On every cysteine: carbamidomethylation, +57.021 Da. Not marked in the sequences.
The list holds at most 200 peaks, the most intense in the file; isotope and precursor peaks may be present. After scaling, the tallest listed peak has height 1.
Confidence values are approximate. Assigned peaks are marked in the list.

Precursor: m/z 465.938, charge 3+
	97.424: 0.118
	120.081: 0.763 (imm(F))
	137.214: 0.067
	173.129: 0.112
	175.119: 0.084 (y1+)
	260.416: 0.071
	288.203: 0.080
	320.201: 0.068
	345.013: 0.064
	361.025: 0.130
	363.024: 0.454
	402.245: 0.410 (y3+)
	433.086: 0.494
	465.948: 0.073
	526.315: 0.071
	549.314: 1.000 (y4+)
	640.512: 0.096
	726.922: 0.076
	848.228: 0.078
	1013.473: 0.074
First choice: KELYLSLFLNR (confidence 90%)
Calculated mass: 1394.7922 Da; Bonds covered: 3 of 10; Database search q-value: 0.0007; Species: Nitrososphaera viennensis; Precursor neutral mass: 1394.792 Da; Residues whose order the peaks leave open: K1-L7, L9-N10

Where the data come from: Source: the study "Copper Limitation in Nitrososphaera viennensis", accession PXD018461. Taxonomy: Nitrososphaera viennensis EN76. Experimental condition: strain: EN76; material: cells; treatment: copper limitation (TETA chelator); time: 13 days; extract: TRIzol protein extract. Proteins were subjected to digestion with trypsin. Mass spectrometer: Q Exactive Plus. Processing: isotope clusters collapsed and converted to charge 1; other peaks left as measured.